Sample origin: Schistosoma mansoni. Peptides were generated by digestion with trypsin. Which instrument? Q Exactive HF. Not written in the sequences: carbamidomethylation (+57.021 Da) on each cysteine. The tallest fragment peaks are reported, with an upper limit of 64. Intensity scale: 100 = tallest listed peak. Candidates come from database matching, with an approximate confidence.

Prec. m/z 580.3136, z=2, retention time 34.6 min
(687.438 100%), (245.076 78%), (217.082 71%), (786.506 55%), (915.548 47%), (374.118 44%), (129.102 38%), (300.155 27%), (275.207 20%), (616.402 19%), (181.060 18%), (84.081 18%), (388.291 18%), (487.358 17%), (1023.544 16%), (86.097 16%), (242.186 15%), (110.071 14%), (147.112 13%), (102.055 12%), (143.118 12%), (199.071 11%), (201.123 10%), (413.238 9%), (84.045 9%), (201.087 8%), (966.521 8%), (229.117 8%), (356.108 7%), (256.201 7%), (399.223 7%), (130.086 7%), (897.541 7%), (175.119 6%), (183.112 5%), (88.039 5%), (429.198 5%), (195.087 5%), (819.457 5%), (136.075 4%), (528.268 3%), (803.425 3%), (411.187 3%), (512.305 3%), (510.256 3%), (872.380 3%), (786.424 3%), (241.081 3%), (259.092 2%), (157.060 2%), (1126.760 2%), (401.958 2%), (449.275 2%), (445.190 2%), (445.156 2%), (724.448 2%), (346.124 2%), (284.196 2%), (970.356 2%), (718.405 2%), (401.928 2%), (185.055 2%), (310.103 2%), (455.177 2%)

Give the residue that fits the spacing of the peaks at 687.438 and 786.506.
The peaks are 99.068 apart, matching valine (V) with residue mass 99.068.

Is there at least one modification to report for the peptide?
No, there is none to report.

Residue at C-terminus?
K = lysine.

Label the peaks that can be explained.
84.045 → imm E-H2O
84.081 → imm K-NH3
86.097 → imm L/I
88.039 → a1
102.055 → imm E
129.102 → y1-H2O
130.086 → y1-NH3
147.112 → y1
201.087 → int(AE)
201.123 → int(EV-CO)
217.082 → a2
229.117 → int(EV)
241.081 → int(EE-H2O)
242.186 → int(LK)
245.076 → b2
259.092 → int(EE)
275.207 → y2
300.155 → int(EVA)
346.124 → a3
356.108 → b3-H2O
374.118 → b3
388.291 → y3
399.223 → int(VAEV)
413.238 → int(AEVL)
429.198 → int(EEVA)
449.275 → y8-H2O^2+
455.177 → b4-H2O
487.358 → y4
616.402 → y5
687.438 → y6
786.506 → y7
897.541 → y8-H2O
915.548 → y8

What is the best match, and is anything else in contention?
DEEVAEVLKK (prob. 99%)
Probably mixed in: HGFTETVITR (2+, m/z 580.81): y1 175.119, b2 195.087, y6 718.405, y7 819.457, y8 966.521, y9 1023.544